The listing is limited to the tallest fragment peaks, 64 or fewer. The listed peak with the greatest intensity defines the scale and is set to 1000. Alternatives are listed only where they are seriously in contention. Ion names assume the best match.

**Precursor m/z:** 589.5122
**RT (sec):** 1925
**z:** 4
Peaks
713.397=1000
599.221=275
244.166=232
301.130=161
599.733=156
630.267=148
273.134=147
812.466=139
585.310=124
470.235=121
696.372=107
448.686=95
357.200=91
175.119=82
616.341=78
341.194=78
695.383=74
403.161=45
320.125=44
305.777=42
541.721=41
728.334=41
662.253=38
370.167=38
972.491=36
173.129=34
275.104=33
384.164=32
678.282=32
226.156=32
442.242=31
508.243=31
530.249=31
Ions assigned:
y2-H2O 226.156
y2 244.166
a2 273.134
b2 301.130
int(PSR) 341.194
y6++ 357.200
b6++ 384.164
b7++ 448.686
int(PSRE) 470.235
y13+++ 530.249
b9++ 541.721
b10++ 599.221
y5 616.341
b5 630.267
y6-H2O 695.383
y6-NH3 696.372
y6 713.397
y7 812.466
y8 972.491
Candidates:
1. HYNTNHEADDWC(+57.02)VPSREPK: confident, 99%
Molecular formula: C100H143N31O34S
Calculated monoisotopic mass: 2354.0134 Da
Mass error: +2.7 ppm
Matched intensity: 79%
Cleavages seen: 11 of 18
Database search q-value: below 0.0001

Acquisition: The protein sample was treated with trypsin for digestion. Acquisition was done on Q Exactive.